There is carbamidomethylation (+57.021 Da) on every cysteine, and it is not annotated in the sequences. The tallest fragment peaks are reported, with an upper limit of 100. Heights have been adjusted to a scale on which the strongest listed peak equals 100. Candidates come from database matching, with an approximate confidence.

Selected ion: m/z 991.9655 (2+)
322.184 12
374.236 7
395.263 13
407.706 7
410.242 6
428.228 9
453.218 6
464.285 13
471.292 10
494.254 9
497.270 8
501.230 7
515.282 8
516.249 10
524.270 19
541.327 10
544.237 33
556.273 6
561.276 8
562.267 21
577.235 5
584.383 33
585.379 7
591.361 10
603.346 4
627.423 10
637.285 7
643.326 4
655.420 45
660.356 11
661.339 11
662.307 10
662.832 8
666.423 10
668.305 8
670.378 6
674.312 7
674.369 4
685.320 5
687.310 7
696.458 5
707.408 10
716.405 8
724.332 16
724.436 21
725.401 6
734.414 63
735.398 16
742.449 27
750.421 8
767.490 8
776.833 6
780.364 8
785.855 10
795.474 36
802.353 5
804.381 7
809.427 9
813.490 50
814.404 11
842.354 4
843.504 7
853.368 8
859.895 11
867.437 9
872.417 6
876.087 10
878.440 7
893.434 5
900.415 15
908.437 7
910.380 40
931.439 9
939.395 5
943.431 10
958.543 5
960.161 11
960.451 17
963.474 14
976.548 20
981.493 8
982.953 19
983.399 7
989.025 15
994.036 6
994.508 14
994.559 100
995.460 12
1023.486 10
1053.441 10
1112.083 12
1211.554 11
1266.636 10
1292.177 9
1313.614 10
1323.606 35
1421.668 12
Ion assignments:
m/z 322.184: y2
m/z 544.237: b5-NH3
m/z 561.276: b5
m/z 637.285: y5
m/z 662.307: y11++
m/z 724.332: y6
m/z 853.368: y7
m/z 910.380: y8
m/z 943.431: b8-NH3
m/z 960.451: b8
m/z 982.953: parent-H2O++
m/z 1023.486: y9
m/z 1323.606: y11
Best hit: NGEFLVNWLGESAEDFR
Posterior probability: 99%
Modifications: none
Chemical formula: C89H127N23O29
Error: -0.3 ppm
Intensity explained: 18%
Bonds covered: 8 of 16
Observed mass: 1981.916 Da

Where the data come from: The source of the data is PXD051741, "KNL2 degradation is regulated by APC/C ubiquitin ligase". Sample: Arabidopsis thaliana. Digestion of the proteins employed trypsin. Note that the instrument was maXis.